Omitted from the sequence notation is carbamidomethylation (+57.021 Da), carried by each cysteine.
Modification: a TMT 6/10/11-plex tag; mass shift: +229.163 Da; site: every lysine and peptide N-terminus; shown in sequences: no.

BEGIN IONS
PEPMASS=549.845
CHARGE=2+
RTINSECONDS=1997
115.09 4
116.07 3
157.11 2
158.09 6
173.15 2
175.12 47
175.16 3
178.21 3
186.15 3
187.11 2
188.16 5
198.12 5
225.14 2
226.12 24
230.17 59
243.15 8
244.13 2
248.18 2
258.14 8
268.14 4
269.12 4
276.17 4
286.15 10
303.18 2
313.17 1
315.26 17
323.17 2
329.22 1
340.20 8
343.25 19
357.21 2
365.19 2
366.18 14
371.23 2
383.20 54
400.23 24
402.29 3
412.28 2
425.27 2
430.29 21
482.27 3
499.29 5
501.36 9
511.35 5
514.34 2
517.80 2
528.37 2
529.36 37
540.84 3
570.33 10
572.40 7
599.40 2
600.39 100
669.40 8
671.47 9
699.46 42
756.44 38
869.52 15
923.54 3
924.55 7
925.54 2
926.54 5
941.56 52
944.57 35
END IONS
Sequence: LSVAVPQR (almost certain)
Mods: only the fixed ones; Theoretical neutral mass: 1097.6760 Da; Backbone bonds with an ion: 7 of 7; Protein: Titin (Ttn, A2ASS6); Order not shown by the fragments: none
Annotated peaks:
* 157.11 = y1-H2O
* 158.09 = y1-NH3
* 175.12 = y1
* 187.11 = internal-SV
* 198.12 = internal-PQ-CO
* 226.12 = internal-PQ
* 230.17 = cleaved tag
* 258.14 = internal-SVA
* 286.15 = y2-NH3
* 303.18 = y2
* 315.26 = a1
* 343.25 = b1
* 357.21 = internal-SVAV
* 383.20 = y3-NH3
* 400.23 = y3
* 402.29 = a2
* 430.29 = b2
* 482.27 = y4-NH3
* 501.36 = a3
* 511.35 = b3-H2O
* 529.36 = b3
* 540.84 = precursor-H2O(2+)
* 570.33 = y5
* 572.40 = a4
* 600.39 = b4
* 669.40 = y6
* 671.47 = a5
* 699.46 = b5
* 756.44 = y7

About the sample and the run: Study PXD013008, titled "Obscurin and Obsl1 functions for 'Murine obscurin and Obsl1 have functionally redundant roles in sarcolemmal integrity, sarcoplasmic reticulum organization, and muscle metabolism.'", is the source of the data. Sample from Mus musculus. Conditions of this sample: run type: fraction series; material: soleus muscle. The protease used was trypsin. Tandem mass spectra were obtained on LTQ Orbitrap Elite by means of HCD fragmentation.